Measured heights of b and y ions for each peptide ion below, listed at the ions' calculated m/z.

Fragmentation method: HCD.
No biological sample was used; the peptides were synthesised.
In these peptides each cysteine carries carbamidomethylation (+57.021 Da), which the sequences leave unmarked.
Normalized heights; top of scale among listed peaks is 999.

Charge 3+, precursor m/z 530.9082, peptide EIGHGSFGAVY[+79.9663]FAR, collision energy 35
[175.119, 220] = y(1)
[246.156, 100] = y(2)
[368.165, 210] = y(5)++
[393.224, 260] = y(3)
[437.214, 20] = b(4)
[581.268, 40] = b(6)
[636.254, 999] = y(4)
[735.323, 390] = y(5)
[785.358, 110] = b(8)
[806.360, 80] = y(6)
[856.395, 150] = b(9)
[863.381, 120] = y(7)

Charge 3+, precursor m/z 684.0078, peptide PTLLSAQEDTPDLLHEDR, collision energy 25
[175.119, 35] = y(1)
[199.108, 245] = b(2)
[278.627, 88] = y(4)++
[290.146, 53] = y(2)
[312.192, 368] = b(3)
[335.169, 35] = y(5)++
[391.711, 70] = y(6)++
[419.188, 88] = y(3)
[425.276, 193] = b(4)
[497.751, 421] = y(8)++
[512.308, 53] = b(5)
[548.275, 280] = y(9)++
[556.247, 263] = y(4)
[583.345, 70] = b(6)
[605.789, 105] = y(10)++
[669.331, 175] = y(5)
[670.310, 140] = y(11)++
[711.404, 70] = b(7)
[734.339, 193] = y(12)++
[769.858, 298] = y(13)++
[782.416, 53] = y(6)
[813.374, 999] = y(14)++
[869.916, 526] = y(15)++
[897.442, 35] = y(7)
[926.458, 561] = y(16)++
[938.452, 18] = b(17)++
[955.473, 105] = b(9)
[976.982, 228] = y(17)++
[994.495, 473] = y(8)
[1056.521, 88] = b(10)
[1095.543, 140] = y(9)
[1210.570, 105] = y(10)
[1268.600, 35] = b(12)
[1339.612, 70] = y(11)

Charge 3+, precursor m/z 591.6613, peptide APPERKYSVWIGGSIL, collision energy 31
[132.102, 999] = y(1)
[169.097, 300] = b(2)
[245.186, 140] = y(2)
[266.150, 20] = b(3)
[395.193, 30] = b(4)
[514.780, 20] = b(9)++
[551.294, 40] = b(5)
[607.819, 160] = b(10)++
[664.362, 230] = b(11)++
[679.389, 30] = b(6)
[692.872, 60] = b(12)++
[721.383, 220] = b(13)++
[764.899, 799] = b(14)++
[802.943, 50] = y(14)++
[821.441, 190] = b(15)++
[842.452, 40] = b(7)
[1028.552, 50] = b(9)
[1214.632, 30] = b(10)

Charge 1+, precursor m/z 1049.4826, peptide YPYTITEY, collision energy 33
[182.081, 40] = y(1)
[261.123, 999] = b(2)
[311.124, 50] = y(2)
[412.171, 111] = y(3)
[424.187, 404] = b(3)
[525.234, 827] = b(4)
[626.303, 30] = y(5)
[638.318, 172] = b(5)
[739.366, 91] = b(6)
[868.409, 151] = b(7)
[886.419, 101] = y(7)

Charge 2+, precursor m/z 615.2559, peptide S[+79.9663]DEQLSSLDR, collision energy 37
[175.119, 529] = y(1)
[283.033, 20] = b(2)
[290.146, 80] = y(2)
[403.230, 100] = y(3)
[412.075, 60] = b(3)
[490.262, 270] = y(4)
[577.294, 999] = y(5)
[690.378, 619] = y(6)
[818.437, 519] = y(7)
[947.479, 60] = y(8)

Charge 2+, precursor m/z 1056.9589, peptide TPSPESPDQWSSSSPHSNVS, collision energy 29
[199.108, 588] = b(2)
[286.140, 382] = b(3)
[512.235, 470] = b(5)
[543.252, 147] = y(5)
[599.267, 411] = b(6)
[640.305, 970] = y(6)
[727.337, 206] = y(7)
[757.829, 88] = y(14)++
[801.345, 147] = y(15)++
[811.347, 176] = b(8)
[814.369, 176] = y(8)
[854.366, 382] = b(16)++
[897.882, 206] = b(17)++
[901.401, 294] = y(9)
[914.393, 999] = y(17)++
[939.405, 147] = b(9)
[954.903, 617] = b(18)++
[957.909, 323] = y(18)++
[988.433, 500] = y(10)
[1004.438, 940] = b(19)++
[1006.435, 264] = y(19)++
[1125.485, 147] = b(10)
[1174.512, 353] = y(11)
[1212.517, 88] = b(11)
[1302.571, 118] = y(12)
[1473.613, 88] = b(14)
[1514.651, 441] = y(14)
[1601.683, 235] = y(15)
[1730.725, 88] = y(16)
[1827.778, 118] = y(17)

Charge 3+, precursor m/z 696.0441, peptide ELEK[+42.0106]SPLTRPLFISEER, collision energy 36
[175.119, 160] = y(1)
[243.134, 20] = b(2)
[304.162, 180] = y(2)
[520.236, 40] = y(4)
[573.817, 70] = y(9)++
[624.341, 40] = y(10)++
[633.320, 30] = y(5)
[680.883, 60] = y(11)++
[729.409, 999] = y(12)++
[772.925, 899] = y(13)++
[780.389, 30] = y(6)
[857.978, 430] = y(14)++
[922.499, 420] = y(15)++
[990.525, 190] = y(8)

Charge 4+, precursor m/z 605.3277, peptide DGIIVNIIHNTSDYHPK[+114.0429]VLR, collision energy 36
[173.056, 70] = b(2)
[175.119, 100] = y(1)
[286.140, 220] = b(3)
[288.203, 50] = y(2)
[363.735, 260] = y(5)++
[387.271, 40] = y(3)
[399.224, 20] = b(4)
[432.264, 50] = y(6)++
[513.796, 120] = y(7)++
[527.602, 130] = y(12)+++
[565.297, 30] = y(13)+++
[602.992, 20] = y(14)+++
[614.825, 40] = y(9)++
[629.409, 30] = y(4)
[641.006, 60] = y(15)+++
[665.349, 90] = y(10)++
[674.029, 70] = y(16)+++
[711.724, 60] = y(17)+++
[722.371, 240] = y(11)++
[726.462, 999] = y(5)
[790.900, 450] = y(12)++
[847.442, 170] = y(13)++
[863.521, 120] = y(6)
[895.447, 40] = b(16)++
[903.984, 40] = y(14)++
[961.006, 70] = y(15)++
[1026.584, 80] = y(7)
[1141.611, 60] = y(8)
[1228.643, 70] = y(9)
[1329.691, 110] = y(10)
[1443.734, 110] = y(11)

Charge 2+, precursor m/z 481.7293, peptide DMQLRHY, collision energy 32
[182.081, 150] = y(1)
[247.075, 150] = b(2)
[319.140, 230] = y(2)
[358.696, 120] = y(5)++
[375.133, 100] = b(3)
[391.192, 90] = b(6)++
[424.216, 320] = y(6)++
[475.241, 290] = y(3)
[588.325, 679] = y(4)
[644.318, 400] = b(5)
[716.384, 999] = y(5)
[781.377, 220] = b(6)
[847.424, 50] = y(6)

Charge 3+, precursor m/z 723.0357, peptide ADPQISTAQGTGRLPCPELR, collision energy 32
[175.119, 50] = y(1)
[187.071, 30] = b(2)
[288.203, 120] = y(2)
[412.183, 80] = b(4)
[525.267, 50] = b(5)
[549.298, 20] = y(9)++
[628.332, 80] = y(11)++
[692.362, 100] = y(12)++
[727.880, 140] = y(13)++
[771.382, 50] = y(6)
[778.404, 200] = y(14)++
[821.920, 999] = y(15)++
[878.462, 819] = y(16)++
[884.466, 20] = y(7)
[942.491, 210] = y(17)++
[991.018, 140] = y(18)++

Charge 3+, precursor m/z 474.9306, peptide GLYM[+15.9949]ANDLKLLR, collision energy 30
[171.113, 270] = b(2)
[175.119, 180] = y(1)
[265.195, 60] = y(4)++
[288.203, 140] = y(2)
[321.737, 450] = y(5)++
[334.176, 100] = b(3)
[379.250, 50] = y(6)++
[401.287, 480] = y(3)
[436.272, 150] = y(7)++
[471.790, 789] = y(8)++
[481.212, 20] = b(4)
[529.382, 270] = y(4)
[545.308, 969] = y(9)++
[626.840, 999] = y(10)++
[642.466, 170] = y(5)
[757.493, 120] = y(6)
[871.536, 150] = y(7)
[942.573, 380] = y(8)
[1089.609, 10] = y(9)

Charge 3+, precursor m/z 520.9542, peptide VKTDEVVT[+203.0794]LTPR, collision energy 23
[175.119, 30] = y(1)
[228.171, 889] = b(2)
[243.655, 30] = y(4)++
[272.172, 370] = y(2)
[329.218, 140] = b(3)
[336.682, 30] = b(6)++
[373.219, 839] = y(3)
[386.216, 110] = b(7)++
[444.245, 190] = b(4)
[486.303, 430] = y(4)
[573.288, 310] = b(5)
[672.356, 999] = b(6)
[771.425, 480] = b(7)